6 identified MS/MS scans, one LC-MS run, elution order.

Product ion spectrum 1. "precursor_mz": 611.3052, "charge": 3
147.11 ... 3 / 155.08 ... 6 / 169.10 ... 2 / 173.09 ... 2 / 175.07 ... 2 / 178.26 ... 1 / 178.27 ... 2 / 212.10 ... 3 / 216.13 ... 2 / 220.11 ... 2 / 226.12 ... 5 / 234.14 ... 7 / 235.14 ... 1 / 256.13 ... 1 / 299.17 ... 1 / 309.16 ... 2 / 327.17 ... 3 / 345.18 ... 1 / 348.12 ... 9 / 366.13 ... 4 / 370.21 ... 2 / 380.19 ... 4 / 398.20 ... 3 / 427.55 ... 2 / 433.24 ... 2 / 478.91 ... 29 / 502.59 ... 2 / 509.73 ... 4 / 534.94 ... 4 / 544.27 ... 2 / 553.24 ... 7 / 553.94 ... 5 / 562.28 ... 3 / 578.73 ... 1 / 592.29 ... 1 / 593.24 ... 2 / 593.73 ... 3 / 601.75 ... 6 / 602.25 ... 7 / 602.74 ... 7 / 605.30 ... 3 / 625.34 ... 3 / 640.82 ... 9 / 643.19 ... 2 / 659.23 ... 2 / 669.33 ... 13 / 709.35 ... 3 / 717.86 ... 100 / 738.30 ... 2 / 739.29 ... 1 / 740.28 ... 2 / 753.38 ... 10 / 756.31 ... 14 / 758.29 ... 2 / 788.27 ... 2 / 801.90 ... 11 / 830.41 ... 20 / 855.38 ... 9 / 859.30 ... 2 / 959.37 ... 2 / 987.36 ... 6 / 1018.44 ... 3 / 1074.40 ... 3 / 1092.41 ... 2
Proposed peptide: ATGPAPGPSGEREPAAGPGR (90%)
Elemental formula: C76H122N26O27
Backbone bonds with an ion: 8 of 19
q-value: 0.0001
Source protein: Microtubule associated protein 6 (MAP6, A0A8I5NZJ8)
Explained peaks:
147.11 ... 3 "?" / 155.08 ... 6 "b2-H2O" / 169.10 ... 2 "internal PA" / 173.09 ... 2 "b2" / 175.07 ... 2 "?" / 178.26 ... 1 "?" / 178.27 ... 2 "?" / 212.10 ... 3 "b3-H2O" / 216.13 ... 2 "?" / 220.11 ... 2 "?" / 226.12 ... 5 "internal GPA" / 234.14 ... 7 "?" / 235.14 ... 1 "?" / 256.13 ... 1 "internal TGP" / 299.17 ... 1 "a4" / 309.16 ... 2 "b4-H2O" / 327.17 ... 3 "b4" / 345.18 ... 1 "?" / 348.12 ... 9 "?" / 366.13 ... 4 "?" / 370.21 ... 2 "a5" / 380.19 ... 4 "b5-H2O" / 398.20 ... 3 "b5" / 427.55 ... 2 "?" / 433.24 ... 2 "?" / 478.91 ... 29 "?" / 502.59 ... 2 "?" / 509.73 ... 4 "?" / 534.94 ... 4 "y17(3+)" / 544.27 ... 2 "?" / 553.24 ... 7 "?" / 553.94 ... 5 "y18(3+)" / 562.28 ... 3 "?" / 578.73 ... 1 "?" / 592.29 ... 1 "y12(2+)" / 593.24 ... 2 "?" / 593.73 ... 3 "?" / 601.75 ... 6 "?" / 602.25 ... 7 "?" / 602.74 ... 7 "?" / 605.30 ... 3 "precursor-H2O(3+)" / 625.34 ... 3 "y7" / 640.82 ... 9 "y13(2+)" / 643.19 ... 2 "?" / 659.23 ... 2 "?" / 669.33 ... 13 "y14(2+)" / 709.35 ... 3 "y15-NH3(2+)" / 717.86 ... 100 "y15(2+)" / 738.30 ... 2 "?" / 739.29 ... 1 "?" / 740.28 ... 2 "?" / 753.38 ... 10 "y16(2+)" / 756.31 ... 14 "?" / 758.29 ... 2 "?" / 788.27 ... 2 "?" / 801.90 ... 11 "y17(2+)" / 830.41 ... 20 "y18(2+)" / 855.38 ... 9 "?" / 859.30 ... 2 "?" / 959.37 ... 2 "?" / 987.36 ... 6 "?" / 1018.44 ... 3 "?" / 1074.40 ... 3 "?" / 1092.41 ... 2 "?"

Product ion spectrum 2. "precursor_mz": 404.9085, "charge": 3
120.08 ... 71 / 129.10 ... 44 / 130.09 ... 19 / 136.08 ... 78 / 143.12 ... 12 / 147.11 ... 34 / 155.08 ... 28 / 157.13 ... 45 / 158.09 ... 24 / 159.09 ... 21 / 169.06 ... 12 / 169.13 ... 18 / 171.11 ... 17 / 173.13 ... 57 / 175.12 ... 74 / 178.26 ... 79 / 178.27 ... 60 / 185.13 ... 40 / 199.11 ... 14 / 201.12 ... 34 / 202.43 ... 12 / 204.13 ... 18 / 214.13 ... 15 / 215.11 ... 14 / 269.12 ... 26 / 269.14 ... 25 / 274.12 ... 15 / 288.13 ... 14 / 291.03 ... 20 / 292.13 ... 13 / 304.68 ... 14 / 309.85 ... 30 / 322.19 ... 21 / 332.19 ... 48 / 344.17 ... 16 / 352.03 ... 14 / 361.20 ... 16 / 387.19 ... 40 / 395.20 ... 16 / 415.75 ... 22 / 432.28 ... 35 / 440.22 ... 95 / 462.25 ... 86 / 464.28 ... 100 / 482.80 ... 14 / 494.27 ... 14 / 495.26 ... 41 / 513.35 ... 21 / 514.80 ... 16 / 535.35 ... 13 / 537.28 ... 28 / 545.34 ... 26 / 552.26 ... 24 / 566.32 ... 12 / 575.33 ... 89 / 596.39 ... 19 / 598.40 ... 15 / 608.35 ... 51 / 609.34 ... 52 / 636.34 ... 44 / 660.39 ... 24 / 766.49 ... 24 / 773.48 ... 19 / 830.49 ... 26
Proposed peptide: LATPGLM(ox)IRPK (99%)
Elemental formula: C54H97N15O14S
Backbone bonds with an ion: 6 of 10
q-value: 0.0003
Source protein: Sodium/potassium-transporting ATPase subunit beta (ATP1B2, A0A096P2R7)
Explained peaks:
120.08 ... 71 "?" / 129.10 ... 44 "y1-H2O" / 130.09 ... 19 "y1-NH3" / 136.08 ... 78 "?" / 143.12 ... 12 "?" / 147.11 ... 34 "y1" / 155.08 ... 28 "?" / 157.13 ... 45 "a2" / 158.09 ... 24 "?" / 159.09 ... 21 "?" / 169.06 ... 12 "?" / 169.13 ... 18 "?" / 171.11 ... 17 "?" / 173.13 ... 57 "?" / 175.12 ... 74 "?" / 178.26 ... 79 "?" / 178.27 ... 60 "?" / 185.13 ... 40 "b2" / 199.11 ... 14 "?" / 201.12 ... 34 "?" / 202.43 ... 12 "?" / 204.13 ... 18 "?" / 214.13 ... 15 "?" / 215.11 ... 14 "?" / 269.12 ... 26 "?" / 269.14 ... 25 "?" / 274.12 ... 15 "?" / 288.13 ... 14 "?" / 291.03 ... 20 "?" / 292.13 ... 13 "?" / 304.68 ... 14 "?" / 309.85 ... 30 "y8(3+)" / 322.19 ... 21 "?" / 332.19 ... 48 "?" / 344.17 ... 16 "?" / 352.03 ... 14 "?" / 361.20 ... 16 "?" / 387.19 ... 40 "?" / 395.20 ... 16 "?" / 415.75 ... 22 "y7(2+)" / 432.28 ... 35 "y8-CH4SO(2+)" / 440.22 ... 95 "?" / 462.25 ... 86 "?" / 464.28 ... 100 "y8(2+)" / 482.80 ... 14 "y9-CH4SO(2+)" / 494.27 ... 14 "?" / 495.26 ... 41 "?" / 513.35 ... 21 "y4" / 514.80 ... 16 "y9(2+)" / 535.35 ... 13 "?" / 537.28 ... 28 "?" / 545.34 ... 26 "?" / 552.26 ... 24 "?" / 566.32 ... 12 "?" / 575.33 ... 89 "?" / 596.39 ... 19 "y5-CH4SO" / 598.40 ... 15 "?" / 608.35 ... 51 "?" / 609.34 ... 52 "?" / 636.34 ... 44 "?" / 660.39 ... 24 "y5" / 766.49 ... 24 "y7-CH4SO" / 773.48 ... 19 "?" / 830.49 ... 26 "y7"

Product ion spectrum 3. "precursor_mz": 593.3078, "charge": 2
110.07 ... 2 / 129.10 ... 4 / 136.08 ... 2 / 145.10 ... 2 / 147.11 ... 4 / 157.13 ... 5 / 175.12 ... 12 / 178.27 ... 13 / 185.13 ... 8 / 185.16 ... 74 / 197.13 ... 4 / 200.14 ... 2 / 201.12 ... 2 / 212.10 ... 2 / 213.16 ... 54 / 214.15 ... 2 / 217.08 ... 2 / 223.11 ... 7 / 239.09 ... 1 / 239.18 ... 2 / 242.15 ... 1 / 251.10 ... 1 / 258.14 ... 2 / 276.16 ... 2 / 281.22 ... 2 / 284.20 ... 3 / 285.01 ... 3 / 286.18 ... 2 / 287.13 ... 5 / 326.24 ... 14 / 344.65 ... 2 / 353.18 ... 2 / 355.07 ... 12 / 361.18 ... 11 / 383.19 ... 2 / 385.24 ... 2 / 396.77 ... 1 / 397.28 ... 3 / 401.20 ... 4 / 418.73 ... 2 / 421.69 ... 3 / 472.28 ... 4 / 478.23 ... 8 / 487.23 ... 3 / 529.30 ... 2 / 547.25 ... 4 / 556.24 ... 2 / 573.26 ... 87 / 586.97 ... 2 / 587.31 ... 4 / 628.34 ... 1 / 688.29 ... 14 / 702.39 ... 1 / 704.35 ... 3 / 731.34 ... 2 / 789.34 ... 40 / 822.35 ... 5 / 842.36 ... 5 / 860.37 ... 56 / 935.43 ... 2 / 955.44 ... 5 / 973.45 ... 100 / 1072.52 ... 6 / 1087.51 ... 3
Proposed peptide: IVLATDPDADR (99%)
Elemental formula: C50H84N14O19
Backbone bonds with an ion: 8 of 10
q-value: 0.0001
Source protein: Glucose 1,6-bisphosphate synthase (PGM2L1, A0A2I3N9Q7)
Explained peaks:
110.07 ... 2 "?" / 129.10 ... 4 "?" / 136.08 ... 2 "?" / 145.10 ... 2 "?" / 147.11 ... 4 "?" / 157.13 ... 5 "internal LA-CO" / 175.12 ... 12 "y1" / 178.27 ... 13 "?" / 185.13 ... 8 "internal LA" / 185.16 ... 74 "a2" / 197.13 ... 4 "?" / 200.14 ... 2 "?" / 201.12 ... 2 "?" / 212.10 ... 2 "?" / 213.16 ... 54 "b2" / 214.15 ... 2 "?" / 217.08 ... 2 "internal TD" / 223.11 ... 7 "?" / 239.09 ... 1 "?" / 239.18 ... 2 "?" / 242.15 ... 1 "?" / 251.10 ... 1 "?" / 258.14 ... 2 "?" / 276.16 ... 2 "?" / 281.22 ... 2 "?" / 284.20 ... 3 "internal VLA" / 285.01 ... 3 "?" / 286.18 ... 2 "internal LAT" / 287.13 ... 5 "y5(2+)" / 326.24 ... 14 "b3" / 344.65 ... 2 "y6(2+)" / 353.18 ... 2 "?" / 355.07 ... 12 "?" / 361.18 ... 11 "y3" / 383.19 ... 2 "?" / 385.24 ... 2 "internal VLAT" / 396.77 ... 1 "?" / 397.28 ... 3 "b4" / 401.20 ... 4 "internal LATD" / 418.73 ... 2 "?" / 421.69 ... 3 "y8-H2O(2+)" / 472.28 ... 4 "?" / 478.23 ... 8 "y9-H2O(2+)" / 487.23 ... 3 "y9(2+)" / 529.30 ... 2 "?" / 547.25 ... 4 "?" / 556.24 ... 2 "y5-NH3" / 573.26 ... 87 "y5" / 586.97 ... 2 "?" / 587.31 ... 4 "?" / 628.34 ... 1 "?" / 688.29 ... 14 "y6" / 702.39 ... 1 "?" / 704.35 ... 3 "?" / 731.34 ... 2 "?" / 789.34 ... 40 "y7" / 822.35 ... 5 "?" / 842.36 ... 5 "y8-H2O" / 860.37 ... 56 "y8" / 935.43 ... 2 "?" / 955.44 ... 5 "y9-H2O" / 973.45 ... 100 "y9" / 1072.52 ... 6 "y10" / 1087.51 ... 3 "?"

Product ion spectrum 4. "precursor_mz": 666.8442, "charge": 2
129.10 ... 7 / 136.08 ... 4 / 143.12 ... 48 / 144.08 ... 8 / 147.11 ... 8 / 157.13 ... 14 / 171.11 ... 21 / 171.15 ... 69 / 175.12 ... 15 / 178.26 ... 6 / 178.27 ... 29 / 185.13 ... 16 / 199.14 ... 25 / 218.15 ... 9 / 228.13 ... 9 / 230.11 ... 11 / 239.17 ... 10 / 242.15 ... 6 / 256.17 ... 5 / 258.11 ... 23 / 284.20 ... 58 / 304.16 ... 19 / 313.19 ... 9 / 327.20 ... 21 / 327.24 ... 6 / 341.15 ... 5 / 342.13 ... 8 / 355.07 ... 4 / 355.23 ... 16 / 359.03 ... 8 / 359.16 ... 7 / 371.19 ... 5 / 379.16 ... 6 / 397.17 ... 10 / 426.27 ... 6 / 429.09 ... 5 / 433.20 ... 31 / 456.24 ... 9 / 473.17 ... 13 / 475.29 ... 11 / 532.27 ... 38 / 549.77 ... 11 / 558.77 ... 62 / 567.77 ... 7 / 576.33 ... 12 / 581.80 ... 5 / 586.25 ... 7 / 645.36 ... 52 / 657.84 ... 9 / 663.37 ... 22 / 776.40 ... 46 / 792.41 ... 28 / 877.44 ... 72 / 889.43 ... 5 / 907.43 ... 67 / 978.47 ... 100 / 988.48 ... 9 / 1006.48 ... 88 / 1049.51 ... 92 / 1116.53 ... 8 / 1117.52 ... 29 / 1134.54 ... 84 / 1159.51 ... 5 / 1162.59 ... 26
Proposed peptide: VVQETMLVEER (99%)
Elemental formula: C56H97N15O20S
Backbone bonds with an ion: 9 of 10
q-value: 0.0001
Source protein: Erythrocyte membrane protein band 4.1 like 3 (EPB41L3, A0A2I3LM92)
Explained peaks:
129.10 ... 7 "?" / 136.08 ... 4 "?" / 143.12 ... 48 "?" / 144.08 ... 8 "?" / 147.11 ... 8 "?" / 157.13 ... 14 "?" / 171.11 ... 21 "?" / 171.15 ... 69 "a2" / 175.12 ... 15 "y1" / 178.26 ... 6 "?" / 178.27 ... 29 "?" / 185.13 ... 16 "?" / 199.14 ... 25 "b2" / 218.15 ... 9 "?" / 228.13 ... 9 "internal VQ" / 230.11 ... 11 "internal QE-CO" / 239.17 ... 10 "?" / 242.15 ... 6 "?" / 256.17 ... 5 "?" / 258.11 ... 23 "internal QE" / 284.20 ... 58 "?" / 304.16 ... 19 "y2" / 313.19 ... 9 "?" / 327.20 ... 21 "b3" / 327.24 ... 6 "?" / 341.15 ... 5 "internal QET-H2O" / 342.13 ... 8 "?" / 355.07 ... 4 "?" / 355.23 ... 16 "?" / 359.03 ... 8 "?" / 359.16 ... 7 "internal QET" / 371.19 ... 5 "?" / 379.16 ... 6 "?" / 397.17 ... 10 "?" / 426.27 ... 6 "?" / 429.09 ... 5 "?" / 433.20 ... 31 "y3" / 456.24 ... 9 "b4" / 473.17 ... 13 "?" / 475.29 ... 11 "?" / 532.27 ... 38 "y4" / 549.77 ... 11 "?" / 558.77 ... 62 "y9-H2O(2+)" / 567.77 ... 7 "y9(2+)" / 576.33 ... 12 "?" / 581.80 ... 5 "?" / 586.25 ... 7 "?" / 645.36 ... 52 "y5" / 657.84 ... 9 "precursor-H2O(2+)" / 663.37 ... 22 "?" / 776.40 ... 46 "y6" / 792.41 ... 28 "?" / 877.44 ... 72 "y7" / 889.43 ... 5 "?" / 907.43 ... 67 "?" / 978.47 ... 100 "?" / 988.48 ... 9 "y8-H2O" / 1006.48 ... 88 "y8" / 1049.51 ... 92 "?" / 1116.53 ... 8 "y9-H2O" / 1117.52 ... 29 "y9-NH3" / 1134.54 ... 84 "y9" / 1159.51 ... 5 "?" / 1162.59 ... 26 "?"
Apparently also in the isolation window: GILAADESTGSIAK/2 at m/z 666.85, with y1 147.11, b2 171.11, y2 218.15, b3 284.20, b4 355.23, b5 426.27, y5 475.29, y6 576.33, y7 663.37, y8 792.41, y9 907.43, y10 978.47, y11 1049.51, y12 1162.59

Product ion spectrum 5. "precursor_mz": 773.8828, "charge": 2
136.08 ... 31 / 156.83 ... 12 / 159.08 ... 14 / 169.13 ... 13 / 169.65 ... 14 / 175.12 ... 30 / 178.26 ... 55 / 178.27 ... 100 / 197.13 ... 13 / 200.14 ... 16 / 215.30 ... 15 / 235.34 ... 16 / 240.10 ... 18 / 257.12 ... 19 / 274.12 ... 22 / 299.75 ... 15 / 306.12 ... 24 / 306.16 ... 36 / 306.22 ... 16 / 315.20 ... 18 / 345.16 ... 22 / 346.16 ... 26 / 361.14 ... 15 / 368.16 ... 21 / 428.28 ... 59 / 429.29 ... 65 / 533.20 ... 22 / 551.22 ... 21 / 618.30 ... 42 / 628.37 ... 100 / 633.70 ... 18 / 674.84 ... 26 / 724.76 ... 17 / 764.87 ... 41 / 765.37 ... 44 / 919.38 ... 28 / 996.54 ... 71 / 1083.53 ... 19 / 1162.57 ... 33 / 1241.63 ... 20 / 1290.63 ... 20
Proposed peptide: (pyro)-QGHGTSPVGDPGSLVR (90%)
Elemental formula: C65H103N21O23
Backbone bonds with an ion: 4 of 15
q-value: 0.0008
Source protein: Potassium voltage-gated channel subfamily Q member 2 (KCNQ2, A0A2I3NHI2)
Explained peaks:
136.08 ... 31 "?" / 156.83 ... 12 "?" / 159.08 ... 14 "?" / 169.13 ... 13 "?" / 169.65 ... 14 "?" / 175.12 ... 30 "y1" / 178.26 ... 55 "?" / 178.27 ... 100 "?" / 197.13 ... 13 "?" / 200.14 ... 16 "?" / 215.30 ... 15 "?" / 235.34 ... 16 "?" / 240.10 ... 18 "?" / 257.12 ... 19 "?" / 274.12 ... 22 "?" / 299.75 ... 15 "?" / 306.12 ... 24 "b3" / 306.16 ... 36 "?" / 306.22 ... 16 "?" / 315.20 ... 18 "?" / 345.16 ... 22 "?" / 346.16 ... 26 "?" / 361.14 ... 15 "?" / 368.16 ... 21 "?" / 428.28 ... 59 "?" / 429.29 ... 65 "?" / 533.20 ... 22 "b6-H2O" / 551.22 ... 21 "b6" / 618.30 ... 42 "?" / 628.37 ... 100 "y6" / 633.70 ... 18 "?" / 674.84 ... 26 "?" / 724.76 ... 17 "?" / 764.87 ... 41 "precursor-H2O(2+)" / 765.37 ... 44 "precursor-H2O(2+) M+1" / 919.38 ... 28 "b10" / 996.54 ... 71 "y10" / 1083.53 ... 19 "?" / 1162.57 ... 33 "?" / 1241.63 ... 20 "y13" / 1290.63 ... 20 "?"

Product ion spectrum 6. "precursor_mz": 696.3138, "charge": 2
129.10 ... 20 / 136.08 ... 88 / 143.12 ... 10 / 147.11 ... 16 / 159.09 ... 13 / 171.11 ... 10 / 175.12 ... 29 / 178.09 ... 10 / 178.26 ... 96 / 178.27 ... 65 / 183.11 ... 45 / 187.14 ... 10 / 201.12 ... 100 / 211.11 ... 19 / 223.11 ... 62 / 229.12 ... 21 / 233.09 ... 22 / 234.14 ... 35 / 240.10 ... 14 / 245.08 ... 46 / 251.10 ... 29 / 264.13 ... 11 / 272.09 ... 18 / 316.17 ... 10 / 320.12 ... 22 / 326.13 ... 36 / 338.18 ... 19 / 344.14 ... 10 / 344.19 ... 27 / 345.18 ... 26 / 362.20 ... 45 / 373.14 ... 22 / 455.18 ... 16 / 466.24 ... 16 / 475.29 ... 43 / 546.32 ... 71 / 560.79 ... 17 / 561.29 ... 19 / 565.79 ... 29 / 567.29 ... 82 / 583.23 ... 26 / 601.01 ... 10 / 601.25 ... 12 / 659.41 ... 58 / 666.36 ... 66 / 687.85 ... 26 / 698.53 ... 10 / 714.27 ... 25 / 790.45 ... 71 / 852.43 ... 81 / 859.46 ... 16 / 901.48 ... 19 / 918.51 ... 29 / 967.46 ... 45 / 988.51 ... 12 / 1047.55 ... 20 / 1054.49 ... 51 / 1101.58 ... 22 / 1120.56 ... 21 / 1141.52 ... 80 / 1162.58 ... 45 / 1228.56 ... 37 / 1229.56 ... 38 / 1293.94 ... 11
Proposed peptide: YSSSDWVTQYR (99%)
Elemental formula: C62H86N16O21
Backbone bonds with an ion: 10 of 10
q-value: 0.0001
Source protein: Contactin associated protein 2 (CNTNAP2, A0A096MZP6)
Explained peaks:
129.10 ... 20 "?" / 136.08 ... 88 "Y immonium" / 143.12 ... 10 "?" / 147.11 ... 16 "?" / 159.09 ... 13 "W immonium" / 171.11 ... 10 "?" / 175.12 ... 29 "y1" / 178.09 ... 10 "?" / 178.26 ... 96 "?" / 178.27 ... 65 "?" / 183.11 ... 45 "?" / 187.14 ... 10 "?" / 201.12 ... 100 "?" / 211.11 ... 19 "?" / 223.11 ... 62 "a2" / 229.12 ... 21 "?" / 233.09 ... 22 "b2-H2O" / 234.14 ... 35 "?" / 240.10 ... 14 "?" / 245.08 ... 46 "?" / 251.10 ... 29 "b2" / 264.13 ... 11 "?" / 272.09 ... 18 "?" / 316.17 ... 10 "?" / 320.12 ... 22 "b3-H2O" / 326.13 ... 36 "?" / 338.18 ... 19 "y2" / 344.14 ... 10 "?" / 344.19 ... 27 "?" / 345.18 ... 26 "?" / 362.20 ... 45 "?" / 373.14 ... 22 "?" / 455.18 ... 16 "?" / 466.24 ... 16 "y3" / 475.29 ... 43 "?" / 546.32 ... 71 "?" / 560.79 ... 17 "?" / 561.29 ... 19 "?" / 565.79 ... 29 "?" / 567.29 ... 82 "y4" / 583.23 ... 26 "?" / 601.01 ... 10 "?" / 601.25 ... 12 "?" / 659.41 ... 58 "?" / 666.36 ... 66 "y5" / 687.85 ... 26 "?" / 698.53 ... 10 "?" / 714.27 ... 25 "?" / 790.45 ... 71 "?" / 852.43 ... 81 "y6" / 859.46 ... 16 "?" / 901.48 ... 19 "?" / 918.51 ... 29 "?" / 967.46 ... 45 "y7" / 988.51 ... 12 "?" / 1047.55 ... 20 "?" / 1054.49 ... 51 "y8" / 1101.58 ... 22 "?" / 1120.56 ... 21 "?" / 1141.52 ... 80 "y9" / 1162.58 ... 45 "?" / 1228.56 ... 37 "y10" / 1229.56 ... 38 "y10 M+1" / 1293.94 ... 11 "?"
Apparently also in the isolation window: EVDEQMLAIQSK/2 at m/z 695.85, with y1 147.11, b2 229.12, y2 234.14, b3 344.14, y3 362.20, y4 475.29, y5 546.32, b5 601.25, y6 659.41, y7 790.45, y8 918.51, y9 1047.55, y10 1162.58

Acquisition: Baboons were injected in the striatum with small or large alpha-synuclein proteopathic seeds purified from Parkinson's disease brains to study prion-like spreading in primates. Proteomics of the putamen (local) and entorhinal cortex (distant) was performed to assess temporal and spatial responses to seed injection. Conditions of this sample: organism: Papio (baboon). The proteins had been digested by trypsin. Instrument: Orbitrap Fusion Lumos (fragmentation by HCD).